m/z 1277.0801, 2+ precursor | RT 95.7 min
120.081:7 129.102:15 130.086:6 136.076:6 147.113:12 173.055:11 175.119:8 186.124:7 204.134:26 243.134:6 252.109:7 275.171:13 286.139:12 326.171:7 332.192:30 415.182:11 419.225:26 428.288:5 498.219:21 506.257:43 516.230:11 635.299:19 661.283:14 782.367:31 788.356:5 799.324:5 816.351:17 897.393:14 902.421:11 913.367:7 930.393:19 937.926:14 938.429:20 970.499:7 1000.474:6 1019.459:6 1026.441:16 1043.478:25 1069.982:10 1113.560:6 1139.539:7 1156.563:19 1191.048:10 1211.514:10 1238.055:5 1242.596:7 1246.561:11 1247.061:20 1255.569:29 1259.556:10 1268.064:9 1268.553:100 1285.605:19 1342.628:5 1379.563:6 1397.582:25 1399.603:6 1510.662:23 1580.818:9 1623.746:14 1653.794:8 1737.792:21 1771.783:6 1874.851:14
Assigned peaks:
mz,ion
147.11,y1+
204.13,y2+
275.17,y3+
332.19,y4+
419.23,y5+
506.26,y6+
635.30,y7+
782.37,y8+
897.39,y9+
1026.44,y10+
1211.51,y12+
1397.58,y14+
1510.66,y15+
1623.75,y16+
1737.79,y17+
1874.85,y18+
937.93,y18++
1019.46,y19++
1069.98,y20++
1191.05,y22++
173.06,b1+
286.14,b2+
415.18,b3+
516.23,b4+
816.35,b6+
930.39,b7+
1043.48,b8+
1156.56,b9+
1285.61,b10+
1342.63,b11+
1771.78,b15+
129.10,y1-H2O+
130.09,y1-NH3+
186.12,y2-H2O+
1379.56,y14-H2O+
498.22,b4-H2O+
661.28,b5-H2O+
913.37,b7-NH3+
1139.54,b9-NH3+
788.36,a6+
1268.06,parent-H2O++
243.13,int(IE)
252.11,int(HN)
120.08,imm. F
136.08,imm. Y
938.43,y18++ isotope
Assignment: (carb)-EIETYHNLLEGGQEDFESSGAGK [90%]
Error: +6.0 ppm | Bonds covered: 21 of 22 | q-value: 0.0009 | Protein match: Keratin, type I cytoskeletal 9 (KRT9, P35527) | Species: Homo sapiens | Observed mass: 2552.146 Da | Order not fixed by the main ion series: G12-Q13

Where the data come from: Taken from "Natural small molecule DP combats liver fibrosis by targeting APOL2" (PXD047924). Sample species: Homo sapiens. Recorded for this sample: strain: LX-2; material: hepatic stellate cell lysate (in vitro labeling); comparison: 10 µM DP-PT probe versus 10 µM DP-PT probe plus 50 µM DP. Proteins were proteolysed with trypsin. Tandem mass spectra were obtained on Q Exactive by means of HCD fragmentation.